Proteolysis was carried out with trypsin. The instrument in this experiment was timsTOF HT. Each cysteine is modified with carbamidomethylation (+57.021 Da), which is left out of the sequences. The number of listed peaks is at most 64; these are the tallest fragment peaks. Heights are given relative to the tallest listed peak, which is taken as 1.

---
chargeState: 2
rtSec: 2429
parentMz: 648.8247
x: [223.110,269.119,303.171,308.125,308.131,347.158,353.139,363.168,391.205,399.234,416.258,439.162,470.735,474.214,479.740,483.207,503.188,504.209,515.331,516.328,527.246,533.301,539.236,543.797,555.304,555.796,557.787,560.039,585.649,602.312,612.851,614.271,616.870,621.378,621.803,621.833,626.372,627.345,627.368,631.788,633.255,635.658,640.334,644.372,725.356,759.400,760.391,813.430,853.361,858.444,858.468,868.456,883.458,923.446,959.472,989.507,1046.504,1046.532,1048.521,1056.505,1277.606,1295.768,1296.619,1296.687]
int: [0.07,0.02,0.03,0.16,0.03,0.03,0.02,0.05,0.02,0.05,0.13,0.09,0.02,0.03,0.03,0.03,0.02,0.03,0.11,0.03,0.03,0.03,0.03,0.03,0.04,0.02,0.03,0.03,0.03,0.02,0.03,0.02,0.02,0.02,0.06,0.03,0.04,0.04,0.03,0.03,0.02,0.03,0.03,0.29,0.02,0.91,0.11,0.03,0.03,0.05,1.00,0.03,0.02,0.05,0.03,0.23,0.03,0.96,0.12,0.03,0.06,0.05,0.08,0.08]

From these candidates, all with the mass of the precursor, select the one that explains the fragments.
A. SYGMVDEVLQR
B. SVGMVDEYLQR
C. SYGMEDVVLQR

A. How many b and y ions match? 9 for A, 2 for B and 7 for C.

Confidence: highly likely
Peak annotations: {"y(7)": 858.468, "y(9)": 1046.532, "y(6)": 759.400, "y(5)": 644.372, "y(8)": 989.507, "b(3)": 308.125, "y(3)": 416.258, "y(4)": 515.331, "b(4)": 439.162, "p": 1296.619, "a(2)": 223.110, "y(3)-NH3": 399.234, "y(5)-NH3": 627.345}